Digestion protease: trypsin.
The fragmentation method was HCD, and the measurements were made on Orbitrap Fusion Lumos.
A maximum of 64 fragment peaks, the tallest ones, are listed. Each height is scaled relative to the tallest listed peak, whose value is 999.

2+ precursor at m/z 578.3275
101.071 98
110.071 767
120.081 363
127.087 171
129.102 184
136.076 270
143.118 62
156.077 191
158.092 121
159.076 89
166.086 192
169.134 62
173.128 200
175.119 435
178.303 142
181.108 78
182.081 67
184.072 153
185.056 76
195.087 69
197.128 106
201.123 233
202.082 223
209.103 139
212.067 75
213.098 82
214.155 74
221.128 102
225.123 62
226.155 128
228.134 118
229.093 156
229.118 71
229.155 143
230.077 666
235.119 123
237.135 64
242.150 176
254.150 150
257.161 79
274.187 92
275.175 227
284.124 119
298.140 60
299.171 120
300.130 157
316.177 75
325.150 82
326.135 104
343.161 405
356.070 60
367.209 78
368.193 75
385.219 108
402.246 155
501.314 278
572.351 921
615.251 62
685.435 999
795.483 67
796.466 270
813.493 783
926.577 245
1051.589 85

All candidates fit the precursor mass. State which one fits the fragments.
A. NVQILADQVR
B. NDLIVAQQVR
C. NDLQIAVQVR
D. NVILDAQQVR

Select C (NDLQIAVQVR). Series b and y, matched ions: 3 for A, 7 for B, 10 for C and 3 for D.

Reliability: confident, 99%
Labelled peaks: y6 = 685.435; y5 = 572.351; y7 = 813.493; b2 = 230.077; y1 = 175.119; b3 = 343.161; y4 = 501.314; y7-NH3 = 796.466; y8 = 926.577; int. DL-CO = 201.123; a2 = 202.082; int. LQ = 242.150; y3 = 402.246; y1-NH3 = 158.092; int. AVQ = 299.171; int. VQ = 228.134; y3-NH3 = 385.219; b3-NH3 = 326.135; immonium Q = 101.071; y2 = 274.187; b3-H2O = 325.150; y2-NH3 = 257.161; b2-H2O = 212.067; int. LQ-CO = 214.155; int. DL = 229.118